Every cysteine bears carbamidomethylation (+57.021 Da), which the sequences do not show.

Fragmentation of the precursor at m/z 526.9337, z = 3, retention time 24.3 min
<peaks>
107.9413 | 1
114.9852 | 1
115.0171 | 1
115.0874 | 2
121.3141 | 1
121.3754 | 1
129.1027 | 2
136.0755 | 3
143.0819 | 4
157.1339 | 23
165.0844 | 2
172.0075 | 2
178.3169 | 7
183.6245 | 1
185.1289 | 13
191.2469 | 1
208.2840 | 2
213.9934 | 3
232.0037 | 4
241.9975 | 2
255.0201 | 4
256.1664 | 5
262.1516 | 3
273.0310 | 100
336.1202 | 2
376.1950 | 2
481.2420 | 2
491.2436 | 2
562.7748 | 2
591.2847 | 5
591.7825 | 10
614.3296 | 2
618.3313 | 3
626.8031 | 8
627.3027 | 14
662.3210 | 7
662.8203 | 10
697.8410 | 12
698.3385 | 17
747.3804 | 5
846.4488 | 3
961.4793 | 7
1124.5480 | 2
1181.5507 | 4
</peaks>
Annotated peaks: y2 = 262.1516, y3 = 376.1950, y6 = 747.3804, y7 = 846.4488, y8++ = 481.2420, y9 = 1124.5480, y9++ = 562.7748, y10 = 1181.5507, y10++ = 591.2847, y11++ = 626.8031, y12++ = 662.3210, y13++ = 697.8410, b2 = 185.1289, b3 = 256.1664, b7 = 618.3313, b10 = 961.4793, a2 = 157.1339, int. GYD = 336.1202, imm Y = 136.0755, y12++ isotope = 662.8203, y13++ isotope = 698.3385
Proposed peptide: ALAAAGYDVEKNNSR
Estimated probability: 0.99
Alternative assignments: none found
Precursor mass error: -0.3 ppm
Matched intensity: 45%
Backbone bonds with an ion: 11 of 14
Residues the ladder does not order: A1-L2, K11-N12, S14-R15

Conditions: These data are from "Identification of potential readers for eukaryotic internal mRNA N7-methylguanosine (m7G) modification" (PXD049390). Origin (species): Homo sapiens. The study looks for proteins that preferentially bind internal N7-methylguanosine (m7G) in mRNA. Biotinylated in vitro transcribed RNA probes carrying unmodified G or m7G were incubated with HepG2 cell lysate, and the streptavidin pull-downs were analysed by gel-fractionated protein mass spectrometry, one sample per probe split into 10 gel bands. Proteolytic enzyme: trypsin. The instrument in this experiment was Orbitrap Fusion Lumos.